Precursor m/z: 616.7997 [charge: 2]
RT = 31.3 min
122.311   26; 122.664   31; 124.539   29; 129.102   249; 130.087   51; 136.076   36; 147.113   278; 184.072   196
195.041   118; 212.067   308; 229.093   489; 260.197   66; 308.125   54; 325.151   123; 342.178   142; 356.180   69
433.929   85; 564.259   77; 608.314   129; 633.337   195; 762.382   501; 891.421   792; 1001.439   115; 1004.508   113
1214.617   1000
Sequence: NNLEENC[+57.0215]VIK
Est. probability: 0.99
Calculated mass: 1231.5867 Da
Error: -1.5 ppm
Intensity explained: 63%
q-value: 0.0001
Order not shown by the fragments: N6-V8
Peaks accounted for:
147.113: y1
260.197: y2
633.337: y5
762.382: y6
891.421: y7
1004.508: y8
229.093: b2
342.178: b3
129.102: y1-18
130.087: y1-17
212.067: b2-17
325.151: b3-17

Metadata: The biological material was derived from Plasmodium falciparum 3D7. Sample conditions: strain: 3D7; material: schizont-stage parasites (saponin-lysed infected erythrocytes); treatment: vehicle (DMSO); time: 11 hours labelling, 34 to 45 hours post-invasion; medium: RPMI 1640 with Albumax II; extract: YnMyr-labelled proteins, neutravidin enriched. Protein cleavage by trypsin. Instrument of acquisition: Q Exactive.